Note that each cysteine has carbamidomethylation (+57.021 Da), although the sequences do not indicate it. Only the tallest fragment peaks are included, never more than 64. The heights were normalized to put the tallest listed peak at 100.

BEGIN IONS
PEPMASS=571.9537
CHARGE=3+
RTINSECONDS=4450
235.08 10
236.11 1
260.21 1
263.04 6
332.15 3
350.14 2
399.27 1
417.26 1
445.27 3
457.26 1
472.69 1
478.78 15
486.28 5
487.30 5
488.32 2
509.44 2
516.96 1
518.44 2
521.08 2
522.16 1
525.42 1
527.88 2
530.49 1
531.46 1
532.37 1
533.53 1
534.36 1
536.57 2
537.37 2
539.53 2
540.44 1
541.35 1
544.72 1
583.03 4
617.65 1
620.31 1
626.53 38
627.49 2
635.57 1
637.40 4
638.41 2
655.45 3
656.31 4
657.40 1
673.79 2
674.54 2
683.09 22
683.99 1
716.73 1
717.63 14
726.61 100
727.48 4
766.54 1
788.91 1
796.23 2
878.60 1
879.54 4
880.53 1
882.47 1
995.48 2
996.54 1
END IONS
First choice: DFSLSERLEQTNFK - confident, 99%
Modified residues: none
Explained intensity: 74%
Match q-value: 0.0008
Protein match: Uncharacterized protein (mhp313, Q600Z0)
Residues: 283-296
Protein's organism: Mesomycoplasma hyopneumoniae
Measured neutral mass: 1712.839 Da
Order not fixed by the main ion series: D1-F2, E6-R7, L8-E9, Q10-K14
Fragment ions: a2 at 235.08 | b2 at 263.04 | b3-18 at 332.15 | b3 at 350.14 | b4-18 at 445.27 | y12-18^3+ at 478.78 | y9^2+ at 583.03 | y10^2+ at 626.53 | y5 at 637.40 | y11^2+ at 683.09 | y12-18^2+ at 717.63 | y12^2+ at 726.61 | y7 at 879.54 | y7 M+1 at 880.53

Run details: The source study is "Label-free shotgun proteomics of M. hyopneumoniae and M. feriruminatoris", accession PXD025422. Organisms in this study: Mesomycoplasma hyopneumoniae 232 and Mycoplasma feriruminatoris. Sample conditions: strain: 232; material: cells; medium: Hayflick medium without glucose with 0.5% sodium pyruvate; time: 48 h growth. The peptides result from digestion with trypsin. The instrument in this experiment was LTQ Orbitrap Velos; ions were fragmented by CID. Fragments were measured at unit resolution, so match them within 0.5 m/z.